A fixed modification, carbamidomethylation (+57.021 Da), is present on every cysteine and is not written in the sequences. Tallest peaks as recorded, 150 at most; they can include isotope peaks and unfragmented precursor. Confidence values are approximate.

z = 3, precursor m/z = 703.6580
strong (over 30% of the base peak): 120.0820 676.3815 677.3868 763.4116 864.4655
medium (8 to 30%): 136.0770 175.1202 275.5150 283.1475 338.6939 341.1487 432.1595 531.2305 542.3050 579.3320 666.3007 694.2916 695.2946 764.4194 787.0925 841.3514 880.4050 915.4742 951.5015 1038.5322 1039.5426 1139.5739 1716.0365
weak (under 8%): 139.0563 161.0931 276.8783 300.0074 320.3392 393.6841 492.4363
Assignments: 175.12 [y1 +R], 579.33 [y4 +YQI], 676.38 [y5 +P], 338.69 [y5^2], 763.41 [y6 +S], 864.47 [y7 +T], 951.50 [y8 +S], 1038.53 [y9 +S], 1139.57 [y10 +T], 432.16 [b4], 531.23 [b5 +V], 694.29 [b6 +Y], 841.35 [b7 +F], 666.30 [a6], 120.08 [imm F], 136.08 [imm Y], 677.39 [y5 isotope], 695.29 [b6 isotope], 764.42 [y6 isotope], 1039.54 [y9 isotope]
ID: VGDCVYFETSSTSPYQIR
Assignment confidence: firm
Modified residues: only the fixed ones
Chemical formula: C92H137N23O32S
Calculated monoisotopic mass: 2107.9521 Da
Explained intensity: 76%
Backbone bonds with an ion: 12 of 17
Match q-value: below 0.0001
Order not fixed by the main ion series: V1-C4, Y15-I17

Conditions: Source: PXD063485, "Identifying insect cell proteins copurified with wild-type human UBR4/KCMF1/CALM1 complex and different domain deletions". Organism: Trichoplusia ni. Human UBR4/KCMF1/CALM1 E4 ubiquitin ligase complexes (wild type and deletions of the KCMF1 ZZ-DZB domain, the UBR4 BS2 domain or the UBR4 UBL domain) were purified from insect cells. LC-MS identified insect proteins that copurify with the complexes, looking for proteins lost on domain deletion. Digests with three proteases were used to map the native N-termini of the copurified proteins. Each run is a combined search result covering several complex variants. Sample conditions: strain: High Five cells; material: purified recombinant human UBR4/KCMF1/CALM1 complex with copurified insect proteins; extract: HisTrap affinity and size-exclusion purification. The protease here was trypsin. These are HCD spectra acquired on Orbitrap Exploris 480.